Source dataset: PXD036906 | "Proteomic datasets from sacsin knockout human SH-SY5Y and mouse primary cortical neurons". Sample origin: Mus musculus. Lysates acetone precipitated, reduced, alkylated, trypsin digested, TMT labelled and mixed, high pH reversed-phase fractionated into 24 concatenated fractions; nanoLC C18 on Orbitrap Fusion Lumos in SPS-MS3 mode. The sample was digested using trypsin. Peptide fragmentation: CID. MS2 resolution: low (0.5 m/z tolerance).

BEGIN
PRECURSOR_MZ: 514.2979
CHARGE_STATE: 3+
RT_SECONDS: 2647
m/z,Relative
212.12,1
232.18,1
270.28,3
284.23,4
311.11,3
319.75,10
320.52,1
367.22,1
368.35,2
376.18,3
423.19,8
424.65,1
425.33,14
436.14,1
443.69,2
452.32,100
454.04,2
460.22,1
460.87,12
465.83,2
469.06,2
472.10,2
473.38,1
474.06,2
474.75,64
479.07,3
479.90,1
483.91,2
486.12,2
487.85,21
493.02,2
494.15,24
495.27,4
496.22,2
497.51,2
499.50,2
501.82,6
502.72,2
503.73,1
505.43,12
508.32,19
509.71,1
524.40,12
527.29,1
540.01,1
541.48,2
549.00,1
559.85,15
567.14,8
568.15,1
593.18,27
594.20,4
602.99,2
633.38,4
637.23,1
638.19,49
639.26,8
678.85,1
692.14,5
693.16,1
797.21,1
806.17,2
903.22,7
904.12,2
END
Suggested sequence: (+229.16)-HSLAPNVVAFTR
ID confidence: very high, 99%
Could also be: none
Modifications: a TMT 6/10/11-plex tag on the N-terminus; Formula: C67[13C]4H114N19[15N]O18; Monoisotopic mass: 1539.8725 Da; Precursor error: -0.4 ppm; Explained intensity: 81%; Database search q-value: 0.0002; Source protein: Ras-specific guanine nucleotide-releasing factor RalGPS1 (Ralgps1, A2AR50); Residues: 85-96; Organism: Mus musculus; Order not shown by the fragments: H1-L3, T11-R12
Peak labels:
- y8^2, 452.32
- b7^2, 474.75
- b4, 638.19
- y5, 593.18
- y4, 494.15
- y9^2, 487.85
- precursor-H2O^3, 508.32
- b9^2, 559.85
- b6^2, 425.33
- b8^2, 524.40
- b4^2, 319.75
- y3, 423.19
- b4 13C, 639.26
- b3, 567.14
- y8, 903.22
- y6, 692.14
- b10^2, 633.38
- y5 13C, 594.20
- y4 13C, 495.27
- b3^2, 284.23
- y7, 806.17
- y8 13C, 904.12
- b3 13C, 568.15
- y6 13C, 693.16